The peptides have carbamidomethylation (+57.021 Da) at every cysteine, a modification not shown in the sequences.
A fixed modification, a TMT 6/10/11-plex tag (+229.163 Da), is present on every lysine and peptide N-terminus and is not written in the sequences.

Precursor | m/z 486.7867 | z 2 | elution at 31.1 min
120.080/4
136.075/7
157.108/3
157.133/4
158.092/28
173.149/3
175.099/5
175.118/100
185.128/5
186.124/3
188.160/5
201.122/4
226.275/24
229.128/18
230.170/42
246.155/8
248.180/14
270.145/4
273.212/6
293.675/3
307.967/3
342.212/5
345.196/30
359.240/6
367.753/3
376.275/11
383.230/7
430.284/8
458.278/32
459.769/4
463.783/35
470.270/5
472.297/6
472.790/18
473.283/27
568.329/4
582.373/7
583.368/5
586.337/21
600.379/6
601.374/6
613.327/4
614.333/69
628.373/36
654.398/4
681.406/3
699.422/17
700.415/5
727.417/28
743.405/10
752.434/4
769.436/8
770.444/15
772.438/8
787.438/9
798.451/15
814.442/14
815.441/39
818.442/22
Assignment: DTPALAR [strong]
Calculated mass: 971.5603 Da
Precursor mass error: -1.5 ppm
Explained intensity: 53%
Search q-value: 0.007
From protein: E3 ubiquitin-protein ligase HUWE1 (HUWE1, Q7Z6Z7)
Position in protein: 2127-2133
Protein's organism: Homo sapiens
Precursor neutral mass: 971.559 Da
Fragment matches:
175.118: y1+
246.155: y2+
359.240: y3+
628.373: y6+
345.196: b1+
614.333: b4+
727.417: b5+
798.451: b6+
157.108: y1-H2O+
158.092: y1-NH3+
229.128: y2-NH3+
342.212: y3-NH3+
586.337: a4+
699.422: a5+
157.133: int AL-CO
185.128: int AL
270.145: int TPA
383.230: int TPAL
230.170: intact tag

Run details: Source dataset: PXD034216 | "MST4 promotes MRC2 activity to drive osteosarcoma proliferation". Organism(s): Homo sapiens. Proteins were cut into peptides with trypsin. The mass spectrometer used was Orbitrap Fusion, with HCD as the fragmentation method.